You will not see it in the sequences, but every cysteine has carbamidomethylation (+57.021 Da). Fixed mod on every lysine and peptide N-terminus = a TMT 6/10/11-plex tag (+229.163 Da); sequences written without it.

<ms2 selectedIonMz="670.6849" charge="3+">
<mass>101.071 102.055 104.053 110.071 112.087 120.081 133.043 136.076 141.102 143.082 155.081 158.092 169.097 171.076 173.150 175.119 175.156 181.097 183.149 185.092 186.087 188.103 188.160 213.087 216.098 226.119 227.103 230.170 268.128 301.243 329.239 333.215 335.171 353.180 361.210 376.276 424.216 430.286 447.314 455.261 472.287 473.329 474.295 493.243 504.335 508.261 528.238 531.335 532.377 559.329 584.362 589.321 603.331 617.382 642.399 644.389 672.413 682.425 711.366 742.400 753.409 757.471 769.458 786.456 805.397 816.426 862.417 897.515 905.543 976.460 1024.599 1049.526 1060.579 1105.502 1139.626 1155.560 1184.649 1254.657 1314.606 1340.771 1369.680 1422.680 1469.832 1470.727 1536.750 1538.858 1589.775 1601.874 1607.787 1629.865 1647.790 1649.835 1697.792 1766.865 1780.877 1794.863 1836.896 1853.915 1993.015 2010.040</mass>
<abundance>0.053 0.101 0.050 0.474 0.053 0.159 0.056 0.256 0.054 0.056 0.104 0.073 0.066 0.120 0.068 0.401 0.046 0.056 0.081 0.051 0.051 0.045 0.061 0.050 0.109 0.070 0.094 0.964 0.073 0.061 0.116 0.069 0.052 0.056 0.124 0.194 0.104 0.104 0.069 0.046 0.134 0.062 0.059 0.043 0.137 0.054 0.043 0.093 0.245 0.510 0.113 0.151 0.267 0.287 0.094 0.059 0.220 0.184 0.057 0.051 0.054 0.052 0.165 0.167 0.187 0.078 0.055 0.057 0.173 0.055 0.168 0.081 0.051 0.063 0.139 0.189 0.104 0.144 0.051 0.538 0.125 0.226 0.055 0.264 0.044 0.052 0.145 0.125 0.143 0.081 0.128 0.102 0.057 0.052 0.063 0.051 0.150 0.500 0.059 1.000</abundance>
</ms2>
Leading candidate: MLDTDGNEMIEKR, probability 99%
PTMs: only the fixed ones; Molecular formula: C78[13C]8H146N20[15N]2O28S2; Matched intensity: 32%; Bond coverage: 9 of 12; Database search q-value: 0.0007; Protein: Calcium uptake protein 2, mitochondrial (MICU2, Q8IYU8); Protein's organism: Homo sapiens; Measured neutral mass: 2009.033 Da
Explained peaks: 102.055 [Imm-E], 104.053 [Imm-M], 112.087 [Imm-R-NH3], 158.092 [y1-NH3], 175.119 [y1], 230.170 [tag ion], 333.215 [a1], 361.210 [b1], 474.295 [b2], 532.377 [y2], 589.321 [b3], 603.331 [y8++], 644.389 [y3-NH3], 711.366 [y10++], 757.471 [y4-NH3], 805.397 [b5], 862.417 [b6], 905.543 [y5], 976.460 [b7], 1105.502 [b8], 1536.750 [y11], 1649.835 [y12], 2010.040 [parent]

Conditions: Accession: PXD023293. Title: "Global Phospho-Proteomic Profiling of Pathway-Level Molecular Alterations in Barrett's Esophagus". In terms of species, the sample is from Homo sapiens. Sample details: material: esophageal biopsy; multiplexed: Barrett's esophagus, paired adjacent normal and non-Barrett's control biopsies. The peptides come from proteins digested with trypsin. The instrument used was Q Exactive HF-X. These are deconvoluted peaks, so an ion of higher charge, the precursor included, can appear at its 1+ m/z.